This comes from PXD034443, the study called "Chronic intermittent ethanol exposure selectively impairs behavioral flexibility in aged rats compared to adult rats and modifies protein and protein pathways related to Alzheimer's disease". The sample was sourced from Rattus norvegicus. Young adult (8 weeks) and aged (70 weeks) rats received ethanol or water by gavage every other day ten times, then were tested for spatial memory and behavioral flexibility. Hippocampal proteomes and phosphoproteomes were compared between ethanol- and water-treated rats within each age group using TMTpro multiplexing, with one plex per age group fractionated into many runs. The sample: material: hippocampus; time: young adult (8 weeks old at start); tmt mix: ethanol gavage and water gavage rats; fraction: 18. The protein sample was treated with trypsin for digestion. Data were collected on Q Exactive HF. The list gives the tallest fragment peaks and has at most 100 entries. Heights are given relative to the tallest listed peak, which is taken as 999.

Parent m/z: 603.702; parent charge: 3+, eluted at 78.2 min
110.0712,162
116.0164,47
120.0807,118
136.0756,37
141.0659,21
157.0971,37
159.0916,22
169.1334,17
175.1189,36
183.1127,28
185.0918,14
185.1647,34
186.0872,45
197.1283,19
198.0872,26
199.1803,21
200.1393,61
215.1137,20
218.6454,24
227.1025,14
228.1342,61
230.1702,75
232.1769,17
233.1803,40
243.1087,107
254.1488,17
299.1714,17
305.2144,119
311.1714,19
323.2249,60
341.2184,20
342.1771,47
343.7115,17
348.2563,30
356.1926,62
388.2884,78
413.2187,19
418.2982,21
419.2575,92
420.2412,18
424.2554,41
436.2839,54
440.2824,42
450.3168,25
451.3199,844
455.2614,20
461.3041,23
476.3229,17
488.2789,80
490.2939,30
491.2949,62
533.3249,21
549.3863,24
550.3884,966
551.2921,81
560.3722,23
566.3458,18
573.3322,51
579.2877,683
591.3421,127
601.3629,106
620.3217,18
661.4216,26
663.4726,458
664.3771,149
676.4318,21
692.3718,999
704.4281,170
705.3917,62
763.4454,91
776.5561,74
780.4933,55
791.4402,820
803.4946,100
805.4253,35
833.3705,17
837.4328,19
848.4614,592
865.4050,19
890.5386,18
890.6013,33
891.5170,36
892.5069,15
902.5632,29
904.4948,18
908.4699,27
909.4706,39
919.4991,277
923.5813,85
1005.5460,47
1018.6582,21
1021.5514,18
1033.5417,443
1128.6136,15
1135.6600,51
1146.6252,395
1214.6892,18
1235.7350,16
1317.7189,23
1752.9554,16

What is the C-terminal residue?
Lysine, symbol K.

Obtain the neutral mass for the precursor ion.
1808.084 Da, i.e. (m/z − 1.00728) × 3.

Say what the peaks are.
451.3199: y1 +K(+304.21), 550.3884: y2 +V, 663.4726: y3 +L, 776.5561: y4 +L, 890.6013: y5 +N, 1018.6582: y7 +GA, 419.2575: b1 +(+304.21)-N, 579.2877: b2 +C(+57.02), 692.3718: b3 +L, 791.4402: b4 +V, 848.4614: b5 +G, 919.4991: b6 +A, 1033.5417: b7 +N, 1146.6252: b8 +L, 1128.6136: b8-H2O, 551.2921: a2, 664.3771: a3, 763.4454: a4, 1005.5460: a7, 157.0971: int VG, 186.0872: int AN, 200.1393: int NL-CO, 228.1342: int NL, 243.1087: int GAN, 299.1714: int ANL, 341.2184: int NLL, 342.1771: int VGAN, 356.1926: int GANL, 305.2144: tag ion

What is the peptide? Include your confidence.
#1 (+304.21)-NC(+57.02)LVGANLLVK(+304.21) | firm

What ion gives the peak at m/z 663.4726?
The peak at m/z 663.4726 is y3: the last 3 residues (LVK), charge 1+.

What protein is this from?
NT-3 growth factor receptor (Ntrk3, Q03351), residues 684 to 694.

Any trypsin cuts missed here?
No missed sites.